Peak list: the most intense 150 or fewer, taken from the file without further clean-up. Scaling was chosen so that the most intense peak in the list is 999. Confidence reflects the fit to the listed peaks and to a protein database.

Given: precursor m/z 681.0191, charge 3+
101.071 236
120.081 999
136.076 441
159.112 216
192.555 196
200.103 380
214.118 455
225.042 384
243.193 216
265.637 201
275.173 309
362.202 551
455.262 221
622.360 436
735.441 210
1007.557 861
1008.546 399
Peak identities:
m/z 101.07: Imm-Q
m/z 120.08: Imm-F
m/z 159.11: a2
m/z 200.10: AQ internal
m/z 275.17: y2
m/z 362.20: y3
m/z 622.36: y5
m/z 735.44: y6
m/z 1007.56: y10
Ranked matches: {"VSFEAGMAQLGGSALFLSQK": 0.90}
Calculated monoisotopic mass: 2040.0350 Da
Matched intensity: 63%
From protein: Ornithine carbamoyltransferase (argF, P18186)
Residues the ladder does not order: V1-L10, G11-A14, F16-L17, Q19-K20

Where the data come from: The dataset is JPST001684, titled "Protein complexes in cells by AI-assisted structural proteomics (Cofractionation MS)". The sample analysed here came from Bacillus subtilis subsp. subtilis str. 168. The sample was digested using trypsin. Recorded on Q Exactive.